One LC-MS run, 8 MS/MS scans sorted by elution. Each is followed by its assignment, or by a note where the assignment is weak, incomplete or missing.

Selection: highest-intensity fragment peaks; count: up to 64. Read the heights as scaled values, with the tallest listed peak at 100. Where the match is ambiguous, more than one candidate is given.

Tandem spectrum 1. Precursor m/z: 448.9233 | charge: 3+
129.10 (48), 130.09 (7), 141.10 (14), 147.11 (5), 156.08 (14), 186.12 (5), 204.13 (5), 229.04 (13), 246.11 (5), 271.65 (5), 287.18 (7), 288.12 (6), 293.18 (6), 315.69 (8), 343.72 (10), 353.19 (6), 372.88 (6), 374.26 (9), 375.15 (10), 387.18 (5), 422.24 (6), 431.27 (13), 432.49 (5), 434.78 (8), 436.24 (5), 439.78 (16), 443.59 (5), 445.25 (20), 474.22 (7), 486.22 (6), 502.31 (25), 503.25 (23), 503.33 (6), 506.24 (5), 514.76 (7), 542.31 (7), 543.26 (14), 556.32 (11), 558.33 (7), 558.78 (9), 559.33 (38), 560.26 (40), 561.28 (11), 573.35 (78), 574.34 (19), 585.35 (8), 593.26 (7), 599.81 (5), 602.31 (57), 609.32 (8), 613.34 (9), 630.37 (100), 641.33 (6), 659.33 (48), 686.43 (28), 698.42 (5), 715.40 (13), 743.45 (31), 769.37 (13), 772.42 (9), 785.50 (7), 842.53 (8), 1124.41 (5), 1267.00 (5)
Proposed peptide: KSSAEVIAQARK(+57.02) [50%]; else K(+57.02)SSAEVIAQARK [15%]; else KSSAE(+57.02)VIAQARK [10%]
The fragments leave the site open.
Precursor neutral mass: 1343.748 Da
Ions assigned (top candidate):
* 186.12 = y1-H2O
* 204.13 = y1
* 246.11 = internal SSA
* 271.65 = y4-NH3++
* 288.12 = internal SAE
* 315.69 = y5++
* 375.15 = internal SSAE
* 387.18 = internal SAEV
* 431.27 = y3
* 486.22 = b5-NH3
* 503.25 = b5
* 542.31 = y4-NH3
* 556.32 = y10-H2O++
* 559.33 = y4
* 602.31 = b6
* 613.34 = y5-NH3
* 630.37 = y5
* 715.40 = b7
* 743.45 = y6
* 842.53 = y7

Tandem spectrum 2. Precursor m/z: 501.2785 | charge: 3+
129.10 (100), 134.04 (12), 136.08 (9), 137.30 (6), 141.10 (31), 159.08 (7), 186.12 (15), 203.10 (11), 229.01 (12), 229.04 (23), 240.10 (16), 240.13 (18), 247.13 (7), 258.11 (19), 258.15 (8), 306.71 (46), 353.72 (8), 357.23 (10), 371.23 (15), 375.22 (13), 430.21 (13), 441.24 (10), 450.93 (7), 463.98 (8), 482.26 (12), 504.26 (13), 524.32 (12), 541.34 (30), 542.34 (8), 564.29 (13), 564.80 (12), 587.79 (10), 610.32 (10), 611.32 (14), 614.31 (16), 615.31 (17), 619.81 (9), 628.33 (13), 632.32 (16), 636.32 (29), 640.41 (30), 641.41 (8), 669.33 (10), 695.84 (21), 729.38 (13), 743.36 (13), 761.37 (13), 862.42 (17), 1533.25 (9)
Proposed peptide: (+57.02)-KKLNVTEQEKID [55%]; else KK(+57.02)LNVTEQEKID [10%]
The fragments leave the site open.
Precursor neutral mass: 1500.814 Da
Ions assigned (top candidate):
* 134.04 = y1
* 186.12 = b1
* 247.13 = y2
* 371.23 = b6++
* 375.22 = y3
* 504.26 = y4
* 524.32 = b4-NH3
* 541.34 = b4
* 614.31 = y5-H2O
* 615.31 = y5-NH3
* 632.32 = y5
* 640.41 = b5
* 743.36 = y6-H2O
* 761.37 = y6
* 862.42 = y7

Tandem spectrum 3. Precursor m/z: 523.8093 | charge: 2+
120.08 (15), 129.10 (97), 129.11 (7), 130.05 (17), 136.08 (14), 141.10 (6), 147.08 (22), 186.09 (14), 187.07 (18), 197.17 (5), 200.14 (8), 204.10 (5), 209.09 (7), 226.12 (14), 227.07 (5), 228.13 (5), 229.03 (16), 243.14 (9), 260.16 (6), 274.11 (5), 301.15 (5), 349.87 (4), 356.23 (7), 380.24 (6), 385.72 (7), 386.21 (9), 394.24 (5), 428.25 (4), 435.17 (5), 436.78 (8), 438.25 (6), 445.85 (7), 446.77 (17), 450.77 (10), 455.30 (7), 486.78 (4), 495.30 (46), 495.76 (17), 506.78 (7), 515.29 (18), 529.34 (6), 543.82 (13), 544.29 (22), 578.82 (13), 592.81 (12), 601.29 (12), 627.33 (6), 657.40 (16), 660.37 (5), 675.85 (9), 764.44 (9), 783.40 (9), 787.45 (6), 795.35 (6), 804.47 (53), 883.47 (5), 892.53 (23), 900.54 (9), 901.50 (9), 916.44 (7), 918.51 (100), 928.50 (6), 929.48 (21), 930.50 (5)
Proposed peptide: KNFQRILQ [99%]
PTMs: none | Precursor mass error: +0.7 ppm | Precursor neutral mass: 1045.604 Da | Order not shown by the fragments: R5-I6
Ions assigned:
* 120.08 = F immonium
* 129.11 = R immonium
* 130.05 = y1-NH3
* 147.08 = y1
* 226.12 = b2-NH3
* 243.14 = b2
* 260.16 = y2
* 385.72 = b6-NH3++
* 394.24 = b6++
* 450.77 = b7++
* 515.29 = parent-NH3++
* 529.34 = y4
* 657.40 = y5
* 787.45 = b6
* 804.47 = y6
* 900.54 = b7
* 901.50 = y7-NH3
* 918.51 = y7

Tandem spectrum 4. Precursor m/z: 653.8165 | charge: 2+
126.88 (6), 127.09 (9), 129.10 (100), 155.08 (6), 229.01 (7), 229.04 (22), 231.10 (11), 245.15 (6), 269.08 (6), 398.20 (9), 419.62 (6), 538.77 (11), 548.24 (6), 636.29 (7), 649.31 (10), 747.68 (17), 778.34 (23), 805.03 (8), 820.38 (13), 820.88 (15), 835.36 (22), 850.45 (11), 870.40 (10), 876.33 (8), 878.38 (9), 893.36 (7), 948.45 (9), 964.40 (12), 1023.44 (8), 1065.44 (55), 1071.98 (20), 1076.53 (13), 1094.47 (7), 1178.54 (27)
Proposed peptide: KLTADFREDPD [99%]
PTMs: none | Precursor mass error: -1.3 ppm | Precursor neutral mass: 1305.618 Da | Specificity: one end was not made by the enzyme | Order not shown by the fragments: F6-D9, P10-D11
Ions assigned:
* 231.10 = y2
* 538.77 = b9++
* 548.24 = internal DFRE
* 778.34 = y6
* 876.33 = y7-NH3
* 893.36 = y7
* 964.40 = y8
* 1065.44 = y9
* 1076.53 = b9
* 1178.54 = y10

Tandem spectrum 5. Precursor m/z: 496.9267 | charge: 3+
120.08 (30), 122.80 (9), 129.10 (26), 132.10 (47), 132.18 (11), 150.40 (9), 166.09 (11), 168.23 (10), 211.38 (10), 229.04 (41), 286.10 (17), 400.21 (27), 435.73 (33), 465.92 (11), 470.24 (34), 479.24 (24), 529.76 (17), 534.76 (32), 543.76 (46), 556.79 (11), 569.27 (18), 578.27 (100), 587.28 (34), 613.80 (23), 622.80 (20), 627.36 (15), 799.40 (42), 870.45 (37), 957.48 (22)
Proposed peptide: KRD(+57.02)VAGDASESALL [40%]; else KRDVAGD(+57.02)ASESALL [15%]; else (+57.02)-KRDVAGDASESALL [10%]; else K(+57.02)RDVAGDASESALL [5%]
The fragments leave the site open.
Precursor neutral mass: 1487.758 Da
Ions assigned (top candidate):
* 132.10 = y1
* 400.21 = b7++
* 435.73 = b8++
* 470.24 = b9-H2O++
* 479.24 = b9++
* 534.76 = b10-H2O++
* 543.76 = b10++
* 578.27 = b11-H2O++
* 587.28 = b11++
* 613.80 = b12-H2O++
* 622.80 = b12++
* 627.36 = b5
* 799.40 = b7
* 870.45 = b8
* 957.48 = b9

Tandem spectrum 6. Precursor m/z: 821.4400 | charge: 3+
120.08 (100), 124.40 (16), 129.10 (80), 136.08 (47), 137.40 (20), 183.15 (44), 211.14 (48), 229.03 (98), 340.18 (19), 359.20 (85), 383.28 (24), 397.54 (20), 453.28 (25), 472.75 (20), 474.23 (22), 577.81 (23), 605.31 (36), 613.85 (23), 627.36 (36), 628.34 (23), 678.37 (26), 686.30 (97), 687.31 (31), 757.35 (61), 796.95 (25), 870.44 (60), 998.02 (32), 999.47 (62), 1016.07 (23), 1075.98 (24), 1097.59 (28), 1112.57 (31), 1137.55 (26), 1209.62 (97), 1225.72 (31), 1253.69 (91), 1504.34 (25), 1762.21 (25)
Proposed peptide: KPRISWLTN(+0.98)GVPIEIAPDDPSR [80%]
Precursor neutral mass: 2461.298 Da
Ions assigned:
* 183.15 = internal PI-CO
* 211.14 = internal PI
* 340.18 = internal PIE
* 359.20 = y3
* 474.23 = y4
* 577.81 = b10++
* 605.31 = y11++
* 627.36 = b11++
* 686.30 = y6
* 757.35 = y7
* 796.95 = b14++
* 870.44 = y8
* 999.47 = y9
* 1097.59 = b9
* 1112.57 = y10
* 1209.62 = y11
* 1253.69 = b11

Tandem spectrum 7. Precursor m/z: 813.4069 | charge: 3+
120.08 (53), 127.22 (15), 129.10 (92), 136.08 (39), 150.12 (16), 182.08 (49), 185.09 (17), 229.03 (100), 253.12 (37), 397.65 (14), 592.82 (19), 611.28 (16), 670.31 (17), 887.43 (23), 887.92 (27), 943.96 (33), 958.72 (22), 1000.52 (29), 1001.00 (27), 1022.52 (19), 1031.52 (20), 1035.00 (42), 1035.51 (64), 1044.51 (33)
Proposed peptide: KSVTEQ(+0.98)GAELSNEERNLLSVAY [40%]; else KSVTEQGAELSN(+0.98)EERNLLSVAY [25%]; else KSVTEQGAELSNEERN(+0.98)LLSVAY [20%]
The fragments leave the site open.
Precursor neutral mass: 2437.199 Da
Ions assigned (top candidate):
* 136.08 = Y immonium
* 182.08 = y1
* 253.12 = y2
* 887.43 = b16++
* 887.92 = b16++ M+1
* 943.96 = b17++
* 1000.52 = b18++
* 1035.00 = b19-H2O++
* 1035.51 = b19-NH3++
* 1044.51 = b10

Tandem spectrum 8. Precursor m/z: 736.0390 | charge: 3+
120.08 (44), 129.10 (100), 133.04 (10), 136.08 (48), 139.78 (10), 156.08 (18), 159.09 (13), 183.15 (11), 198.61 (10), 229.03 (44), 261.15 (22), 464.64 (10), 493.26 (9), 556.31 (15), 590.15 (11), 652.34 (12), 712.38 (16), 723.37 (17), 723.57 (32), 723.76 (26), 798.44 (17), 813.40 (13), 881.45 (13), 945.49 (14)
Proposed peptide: KIAQDLEM(+15.99)YGINYFEIKN picked at isotope +1 [85%]
PTMs: oxidation on M8 | Precursor neutral mass: 2205.095 Da (M+1 peak) | Order not shown by the fragments: K1-D5, L6-E7, Y9-N12, Y13-I16, K17-N18
Ions assigned:
* 120.08 = F immonium
* 136.08 = Y immonium
* 261.15 = y2
* 556.31 = b5
* 798.44 = b7
* 813.40 = y6
* 945.49 = b8

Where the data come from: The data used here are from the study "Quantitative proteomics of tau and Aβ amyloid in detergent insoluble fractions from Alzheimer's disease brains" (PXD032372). Biological source: Homo sapiens. Sample details: material: frontal cortex; clinical group: Alzheimer's disease. Proteolytic enzyme: Lys-N. MS instrument: Orbitrap Eclipse | fragmentation: HCD.